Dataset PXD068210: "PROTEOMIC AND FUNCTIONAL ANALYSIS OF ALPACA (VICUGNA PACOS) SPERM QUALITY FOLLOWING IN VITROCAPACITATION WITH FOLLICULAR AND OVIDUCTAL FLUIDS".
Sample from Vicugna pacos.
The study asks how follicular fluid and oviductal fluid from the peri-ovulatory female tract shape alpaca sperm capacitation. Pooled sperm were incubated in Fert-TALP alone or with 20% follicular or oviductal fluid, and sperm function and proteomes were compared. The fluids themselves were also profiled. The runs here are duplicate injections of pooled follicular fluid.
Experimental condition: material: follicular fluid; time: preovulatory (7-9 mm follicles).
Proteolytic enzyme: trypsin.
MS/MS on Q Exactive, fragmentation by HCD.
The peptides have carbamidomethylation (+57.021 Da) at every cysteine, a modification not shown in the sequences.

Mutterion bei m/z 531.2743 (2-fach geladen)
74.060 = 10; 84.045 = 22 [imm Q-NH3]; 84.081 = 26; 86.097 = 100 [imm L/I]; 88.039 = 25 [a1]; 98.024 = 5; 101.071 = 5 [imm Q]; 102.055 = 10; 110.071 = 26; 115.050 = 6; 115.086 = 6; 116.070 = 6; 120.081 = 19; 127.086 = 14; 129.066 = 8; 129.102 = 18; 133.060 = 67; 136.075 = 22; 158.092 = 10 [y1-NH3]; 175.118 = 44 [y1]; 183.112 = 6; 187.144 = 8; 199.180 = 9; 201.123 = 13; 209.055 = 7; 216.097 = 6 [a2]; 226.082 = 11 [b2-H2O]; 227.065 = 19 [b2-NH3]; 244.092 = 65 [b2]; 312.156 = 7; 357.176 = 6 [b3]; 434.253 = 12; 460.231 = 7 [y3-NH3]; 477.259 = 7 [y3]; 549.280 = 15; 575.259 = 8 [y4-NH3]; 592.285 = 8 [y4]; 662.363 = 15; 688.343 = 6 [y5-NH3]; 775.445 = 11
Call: DQLIDMK[+43.0058]R
Certainty: probable, 85%
Alternative assignments: none
Modifications: carbamylation on K7
Mass error: +0.5 ppm
Share of listed intensity explained: 50%
Cleavages seen: 5 of 7
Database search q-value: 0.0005
Species: Vicugna pacos